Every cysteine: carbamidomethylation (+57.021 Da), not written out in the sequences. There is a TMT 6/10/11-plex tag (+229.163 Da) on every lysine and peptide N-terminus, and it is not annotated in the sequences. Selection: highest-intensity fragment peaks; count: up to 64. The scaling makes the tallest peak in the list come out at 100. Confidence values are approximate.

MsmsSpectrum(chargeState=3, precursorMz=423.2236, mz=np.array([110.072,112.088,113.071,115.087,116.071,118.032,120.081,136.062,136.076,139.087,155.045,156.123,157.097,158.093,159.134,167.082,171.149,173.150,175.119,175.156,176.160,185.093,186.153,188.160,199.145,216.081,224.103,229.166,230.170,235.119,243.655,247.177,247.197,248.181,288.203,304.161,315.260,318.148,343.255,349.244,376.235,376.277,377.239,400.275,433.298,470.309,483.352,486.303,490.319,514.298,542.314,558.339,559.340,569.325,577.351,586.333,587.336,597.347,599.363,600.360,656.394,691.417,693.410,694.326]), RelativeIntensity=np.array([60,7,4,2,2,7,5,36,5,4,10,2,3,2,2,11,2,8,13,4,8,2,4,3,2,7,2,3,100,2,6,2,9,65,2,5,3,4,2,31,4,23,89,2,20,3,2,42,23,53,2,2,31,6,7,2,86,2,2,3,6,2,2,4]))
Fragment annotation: y1 = 376.28 | y2 = 433.30 | y3 = 490.32 | b1 = 377.24 | b2 = 514.30 | y4-H3PO4 = 559.34 | y5-H3PO4 = 656.39 | a1 = 349.24 | a2 = 486.30 | internal HP = 235.12 | imm. H = 110.07 | imm. F = 120.08 | intact tag = 230.17
Call: FHPS[Phospho]GGK
Conf.: 0.99
Close rivals: none found
PTMs: phosphorylation on S4
Formula: C49[13C]8H89N12[15N]2O16P
Monoisotopic mass: 1266.6528 Da
Mass error: -3.0 ppm
Intensity explained: 56%
Cleavages seen: 5 of 6
Protein: Transmembrane protein 187 (TMEM187, Q14656)
Location: 253-259
Residues whose order the peaks leave open: P3-S4

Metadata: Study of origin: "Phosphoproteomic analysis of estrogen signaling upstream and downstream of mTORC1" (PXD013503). The sample originates from Homo sapiens. Conditions of this sample: strain: MCF-7; material: cells; mixed conditions: estrogen; estrogen plus rapamycin. Tandem mass spectra were obtained on Q Exactive.